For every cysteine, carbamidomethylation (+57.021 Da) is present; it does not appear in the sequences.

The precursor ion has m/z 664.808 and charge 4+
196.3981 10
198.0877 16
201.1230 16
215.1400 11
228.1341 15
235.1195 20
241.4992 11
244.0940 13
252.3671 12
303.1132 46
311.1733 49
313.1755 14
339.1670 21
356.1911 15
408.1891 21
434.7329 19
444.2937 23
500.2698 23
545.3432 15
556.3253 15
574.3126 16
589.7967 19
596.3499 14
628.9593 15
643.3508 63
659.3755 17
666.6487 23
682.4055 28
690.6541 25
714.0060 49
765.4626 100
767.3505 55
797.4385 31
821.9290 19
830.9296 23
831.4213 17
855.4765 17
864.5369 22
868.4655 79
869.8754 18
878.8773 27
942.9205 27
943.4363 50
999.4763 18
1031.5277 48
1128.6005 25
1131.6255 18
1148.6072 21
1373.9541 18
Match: EGGLCAALKEECCFYADHTGLVR
Probability: 50%
Could also be: EGGLCAALKEECCFYADHTGIVR (confidence 50%)
Precursor neutral mass: 2655.203 Da
What each peak is (top candidate):
228.1341	y6^3
244.0940	b3
303.1132	internal CAA
339.1670	b4-18
434.7329	y8^2
444.2937	y4
500.2698	internal LKEE
545.3432	y5
589.7967	y10^2
628.9593	y15^3
666.6487	y16^3
682.4055	y6
714.0060	y18^3
767.3505	y19^3
797.4385	y7
868.4655	y8
869.8754	y14-18^2
878.8773	y14^2
942.9205	y15^2
999.4763	y16^2
1031.5277	y9

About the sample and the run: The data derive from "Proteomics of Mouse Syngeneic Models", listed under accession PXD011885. The sample originates from Mus musculus. Sample conditions: strain: RENCA; tumor type: renal cancer; extract: membrane-enriched fraction. Proteolysis: trypsin. Spectra from Q Exactive, fragmentation method HCD.